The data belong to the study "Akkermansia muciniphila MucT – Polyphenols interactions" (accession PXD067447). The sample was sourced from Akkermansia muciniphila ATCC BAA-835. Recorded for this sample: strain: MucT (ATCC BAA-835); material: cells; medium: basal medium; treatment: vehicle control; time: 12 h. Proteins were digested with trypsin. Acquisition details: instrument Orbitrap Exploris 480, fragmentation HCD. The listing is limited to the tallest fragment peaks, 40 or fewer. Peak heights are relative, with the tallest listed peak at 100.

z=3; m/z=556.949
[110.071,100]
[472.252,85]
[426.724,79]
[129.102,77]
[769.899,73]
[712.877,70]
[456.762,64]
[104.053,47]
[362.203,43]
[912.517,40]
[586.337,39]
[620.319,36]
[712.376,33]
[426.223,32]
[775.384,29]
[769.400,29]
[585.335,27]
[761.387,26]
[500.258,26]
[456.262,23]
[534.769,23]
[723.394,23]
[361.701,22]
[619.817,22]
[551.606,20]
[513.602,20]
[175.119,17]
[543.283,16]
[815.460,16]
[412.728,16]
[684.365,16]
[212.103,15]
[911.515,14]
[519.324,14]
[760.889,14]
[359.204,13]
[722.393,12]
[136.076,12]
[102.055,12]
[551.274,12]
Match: MNGKNTERWIYTR (0.90)
Mods: none | Molecular formula: C72H113N23O21S | Monoisotopic mass: 1667.8202 Da | Matched intensity: 17% | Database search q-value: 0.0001
Fragment assignments:
- y1, 175.12
- y9 2+, 619.82
- y11 2+, 712.38
- y12 2+, 769.40
- y12-NH3 2+, 760.89
- precursor-NH3 3+, 551.27
- immonium E, 102.06
- immonium M, 104.05
- immonium Y, 136.08
- precursor-NH3 3+ 13C, 551.61